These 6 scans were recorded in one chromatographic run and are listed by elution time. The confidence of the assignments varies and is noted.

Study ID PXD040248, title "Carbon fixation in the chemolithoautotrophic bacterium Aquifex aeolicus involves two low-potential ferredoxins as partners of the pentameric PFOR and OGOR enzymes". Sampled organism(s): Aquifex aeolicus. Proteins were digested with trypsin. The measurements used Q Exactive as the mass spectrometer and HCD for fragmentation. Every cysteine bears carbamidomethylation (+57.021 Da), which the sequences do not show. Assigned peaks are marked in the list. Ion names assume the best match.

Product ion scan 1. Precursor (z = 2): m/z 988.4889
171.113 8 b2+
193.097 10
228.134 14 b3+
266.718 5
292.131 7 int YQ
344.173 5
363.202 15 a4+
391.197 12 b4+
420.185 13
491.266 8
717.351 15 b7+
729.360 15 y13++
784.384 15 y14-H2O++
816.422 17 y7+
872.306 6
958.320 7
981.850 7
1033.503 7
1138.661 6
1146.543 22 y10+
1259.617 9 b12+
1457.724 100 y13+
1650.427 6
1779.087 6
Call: AVGYQPTLNTDVGEVQER (0.90)
Bonds covered: 8 of 17
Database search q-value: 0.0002
Species: Aquifex aeolicus
Stretches of unproven order: A1-V2, P6-T7, N9-D11, G13-R18

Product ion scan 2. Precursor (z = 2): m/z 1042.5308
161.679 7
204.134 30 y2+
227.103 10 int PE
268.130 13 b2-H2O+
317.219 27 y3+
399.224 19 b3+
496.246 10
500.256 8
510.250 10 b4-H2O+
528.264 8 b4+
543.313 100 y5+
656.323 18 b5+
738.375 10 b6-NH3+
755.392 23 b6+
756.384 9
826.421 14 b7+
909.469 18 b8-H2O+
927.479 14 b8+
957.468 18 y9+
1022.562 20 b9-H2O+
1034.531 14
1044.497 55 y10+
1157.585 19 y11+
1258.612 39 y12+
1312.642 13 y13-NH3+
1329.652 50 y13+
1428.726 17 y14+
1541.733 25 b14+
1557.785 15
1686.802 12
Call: [+27.9949]-KEIEQVATISANNDPEIGK (0.90)
Bonds covered: 11 of 18
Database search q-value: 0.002
Species: Aquifex aeolicus
Stretches of unproven order: K1-I3, A11-D14, P15-E16, G18-K19

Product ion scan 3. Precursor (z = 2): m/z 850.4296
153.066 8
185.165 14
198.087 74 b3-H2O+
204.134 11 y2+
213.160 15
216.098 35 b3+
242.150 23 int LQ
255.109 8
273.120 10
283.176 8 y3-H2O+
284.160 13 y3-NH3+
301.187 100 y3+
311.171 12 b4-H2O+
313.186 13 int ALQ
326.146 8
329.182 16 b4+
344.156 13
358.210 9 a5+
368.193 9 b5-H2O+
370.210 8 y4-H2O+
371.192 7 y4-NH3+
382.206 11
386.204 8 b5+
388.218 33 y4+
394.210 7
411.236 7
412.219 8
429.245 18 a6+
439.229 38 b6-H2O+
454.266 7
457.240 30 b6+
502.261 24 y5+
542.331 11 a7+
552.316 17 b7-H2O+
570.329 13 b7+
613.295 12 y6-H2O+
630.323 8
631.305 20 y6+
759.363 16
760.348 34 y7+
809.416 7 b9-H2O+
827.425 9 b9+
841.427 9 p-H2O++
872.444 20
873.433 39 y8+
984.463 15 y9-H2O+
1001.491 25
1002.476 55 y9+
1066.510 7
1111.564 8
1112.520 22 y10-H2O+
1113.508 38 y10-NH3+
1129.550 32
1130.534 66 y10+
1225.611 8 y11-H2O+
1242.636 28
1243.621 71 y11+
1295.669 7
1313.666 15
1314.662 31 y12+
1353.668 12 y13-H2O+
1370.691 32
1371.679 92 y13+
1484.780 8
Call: GSALGALQELEQ[+0.9840]NSPGK (0.85) / GSALGALQELEQN[+0.9840]SPGK (0.10)
Localization is not certain.
Bonds covered: 13 of 16
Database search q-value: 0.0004
Species: Aquifex aeolicus
Stretches of unproven order: G1-A3, G16-K17

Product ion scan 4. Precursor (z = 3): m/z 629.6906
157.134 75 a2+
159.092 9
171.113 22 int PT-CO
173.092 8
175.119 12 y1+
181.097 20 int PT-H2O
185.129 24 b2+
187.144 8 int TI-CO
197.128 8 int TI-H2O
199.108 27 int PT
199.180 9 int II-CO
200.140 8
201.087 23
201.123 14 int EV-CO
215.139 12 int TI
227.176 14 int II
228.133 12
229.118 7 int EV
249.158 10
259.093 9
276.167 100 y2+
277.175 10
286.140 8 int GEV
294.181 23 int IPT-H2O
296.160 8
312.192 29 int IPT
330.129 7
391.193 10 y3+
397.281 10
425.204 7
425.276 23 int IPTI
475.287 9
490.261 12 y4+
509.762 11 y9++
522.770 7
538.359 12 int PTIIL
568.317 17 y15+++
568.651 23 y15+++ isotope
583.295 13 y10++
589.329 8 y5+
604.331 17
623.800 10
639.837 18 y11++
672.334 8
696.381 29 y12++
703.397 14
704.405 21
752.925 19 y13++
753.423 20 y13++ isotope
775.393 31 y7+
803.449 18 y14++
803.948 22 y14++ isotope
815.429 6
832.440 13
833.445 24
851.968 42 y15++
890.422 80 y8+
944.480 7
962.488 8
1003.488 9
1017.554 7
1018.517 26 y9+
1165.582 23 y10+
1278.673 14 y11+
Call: AIPTIILFKN[+0.9840]GEVVDTR (0.99)
Bonds covered: 14 of 16
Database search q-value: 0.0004
Species: Aquifex aeolicus
Stretches of unproven order: A1-I2, G11-E12

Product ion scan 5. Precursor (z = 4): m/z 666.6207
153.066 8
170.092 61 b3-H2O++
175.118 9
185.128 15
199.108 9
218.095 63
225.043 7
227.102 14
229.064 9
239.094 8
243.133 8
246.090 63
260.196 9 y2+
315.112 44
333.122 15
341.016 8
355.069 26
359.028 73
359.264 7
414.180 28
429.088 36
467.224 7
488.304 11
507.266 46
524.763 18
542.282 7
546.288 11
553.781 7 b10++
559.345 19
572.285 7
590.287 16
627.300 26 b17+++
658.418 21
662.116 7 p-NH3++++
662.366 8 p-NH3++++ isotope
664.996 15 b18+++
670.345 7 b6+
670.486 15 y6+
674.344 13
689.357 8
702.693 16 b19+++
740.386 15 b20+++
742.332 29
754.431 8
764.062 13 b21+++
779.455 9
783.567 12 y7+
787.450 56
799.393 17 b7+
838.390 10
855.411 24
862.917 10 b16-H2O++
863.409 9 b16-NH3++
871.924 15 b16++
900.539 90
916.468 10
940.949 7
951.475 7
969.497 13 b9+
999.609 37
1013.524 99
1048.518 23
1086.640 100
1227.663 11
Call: AREEALELGHSYLGSEHILLALIK selected as M+1 (0.60)

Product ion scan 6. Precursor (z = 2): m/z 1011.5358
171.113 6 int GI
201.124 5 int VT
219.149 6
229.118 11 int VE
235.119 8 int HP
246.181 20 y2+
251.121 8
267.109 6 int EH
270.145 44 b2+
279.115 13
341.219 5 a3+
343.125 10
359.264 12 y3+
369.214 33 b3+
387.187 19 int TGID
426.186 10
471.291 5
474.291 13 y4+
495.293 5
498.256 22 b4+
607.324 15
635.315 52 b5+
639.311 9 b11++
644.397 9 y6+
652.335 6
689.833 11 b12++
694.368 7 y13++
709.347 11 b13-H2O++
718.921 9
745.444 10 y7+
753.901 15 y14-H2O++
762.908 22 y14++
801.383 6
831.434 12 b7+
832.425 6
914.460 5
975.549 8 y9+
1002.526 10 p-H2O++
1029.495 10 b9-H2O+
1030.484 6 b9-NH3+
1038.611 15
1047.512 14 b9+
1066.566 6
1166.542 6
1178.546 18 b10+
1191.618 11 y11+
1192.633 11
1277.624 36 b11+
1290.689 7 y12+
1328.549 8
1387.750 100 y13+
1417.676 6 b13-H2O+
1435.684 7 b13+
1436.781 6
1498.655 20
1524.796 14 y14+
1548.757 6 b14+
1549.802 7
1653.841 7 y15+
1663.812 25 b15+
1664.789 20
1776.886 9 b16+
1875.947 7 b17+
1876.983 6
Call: [+27.9949]-IQVEHPVSEMVTGIDIVK (0.75)